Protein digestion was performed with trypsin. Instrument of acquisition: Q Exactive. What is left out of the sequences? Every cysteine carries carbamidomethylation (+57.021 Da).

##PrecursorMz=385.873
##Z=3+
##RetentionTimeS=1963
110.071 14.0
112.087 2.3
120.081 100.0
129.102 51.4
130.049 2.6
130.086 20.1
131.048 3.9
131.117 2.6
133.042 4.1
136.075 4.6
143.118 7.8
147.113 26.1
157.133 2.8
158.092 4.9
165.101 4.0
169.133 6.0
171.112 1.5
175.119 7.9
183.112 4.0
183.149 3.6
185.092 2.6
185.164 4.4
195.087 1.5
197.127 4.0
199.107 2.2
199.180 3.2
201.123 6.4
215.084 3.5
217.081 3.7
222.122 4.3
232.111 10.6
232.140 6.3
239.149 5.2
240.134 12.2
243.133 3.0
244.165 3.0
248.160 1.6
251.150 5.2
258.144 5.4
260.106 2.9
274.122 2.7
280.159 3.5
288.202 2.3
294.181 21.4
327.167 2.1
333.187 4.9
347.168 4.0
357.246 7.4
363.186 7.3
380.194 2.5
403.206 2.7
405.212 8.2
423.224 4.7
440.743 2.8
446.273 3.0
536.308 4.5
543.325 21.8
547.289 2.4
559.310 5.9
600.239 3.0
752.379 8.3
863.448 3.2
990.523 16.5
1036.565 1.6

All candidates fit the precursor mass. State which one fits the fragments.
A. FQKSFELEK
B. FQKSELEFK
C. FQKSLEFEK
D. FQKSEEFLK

Option B, FQKSELEFK. b and y ions that find a matching peak: 3 for A, 6 for B, 4 for C and 4 for D.

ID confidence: 99%
Identified fragments:
| m/z | ion |
|---|---|
| 120.081 | Imm-F |
| 129.102 | y1-H2O |
| 130.086 | y1-NH3 |
| 147.113 | y1 |
| 217.081 | internal SE |
| 243.133 | internal EL |
| 294.181 | y2 |
| 380.194 | p-NH3+++ |
| 405.212 | y3-H2O |
| 423.224 | y3 |
| 440.743 | y7++ |
| 536.308 | y4 |
| 752.379 | y6 |
| 863.448 | y7-NH3 |
| 990.523 | y8-H2O |